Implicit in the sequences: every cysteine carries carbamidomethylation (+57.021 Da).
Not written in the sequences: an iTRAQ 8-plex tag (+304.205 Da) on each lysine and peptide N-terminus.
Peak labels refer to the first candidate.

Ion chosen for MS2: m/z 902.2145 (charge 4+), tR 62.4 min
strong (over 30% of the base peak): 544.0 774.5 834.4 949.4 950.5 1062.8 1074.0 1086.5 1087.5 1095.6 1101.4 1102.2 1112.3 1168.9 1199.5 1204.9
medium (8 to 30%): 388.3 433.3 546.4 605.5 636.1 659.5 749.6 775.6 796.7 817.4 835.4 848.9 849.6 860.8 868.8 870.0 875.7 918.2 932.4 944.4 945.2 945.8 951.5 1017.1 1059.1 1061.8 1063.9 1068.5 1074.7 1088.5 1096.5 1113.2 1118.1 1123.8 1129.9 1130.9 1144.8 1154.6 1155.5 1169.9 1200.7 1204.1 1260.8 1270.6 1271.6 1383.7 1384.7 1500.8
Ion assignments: 388.3 (y3) | 433.3 (b1) | 544.0 (y9(2+)) | 546.4 (b2) | 636.1 (y11(2+)) | 659.5 (b3) | 774.5 (b4) | 775.6 (b4 13C) | 796.7 (b9(2+)) | 834.4 (y7) | 835.4 (y7 13C) | 860.8 (b10(2+)) | 918.2 (b11(2+)) | 932.4 (y8-NH3) | 945.2 (y22(3+)) | 949.4 (y8) | 950.5 (y8 13C) | 1062.8 (b13(2+)) | 1068.5 (y9-H2O) | 1074.0 (b23(3+)) | 1086.5 (y9) | 1087.5 (y9 13C) | 1112.3 (b14(2+)) | 1168.9 (b15(2+)) | 1199.5 (y10) | 1200.7 (y10 13C) | 1204.1 (b16(2+)) | 1260.8 (b17(2+)) | 1270.6 (y11) | 1271.6 (y11 13C) | 1383.7 (y12) | 1384.7 (y12 13C)
Likeliest peptide: QLIDITGKNQDECVIALHDCNGDVNR
Match confidence: 99%
Matched intensity: 63%
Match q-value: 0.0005
Source protein: Ubiquitin associated protein 2-like (Ubap2l, A0A8I5ZUK2)
Residues: 56-81
Residues the ladder does not order: I5-N9, E12-C13, C20-D23, V24-R26

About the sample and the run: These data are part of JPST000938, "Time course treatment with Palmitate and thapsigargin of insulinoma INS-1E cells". Biological source: Rattus rattus. Conditions of this sample: material: INS-1E insulinoma cells; strain: INS-1E. The protease here was trypsin. The peptide ions were fragmented by CID; the mass spectrometer was LTQ Orbitrap Velos. Low-resolution MS/MS; allow 0.5 m/z on fragment masses.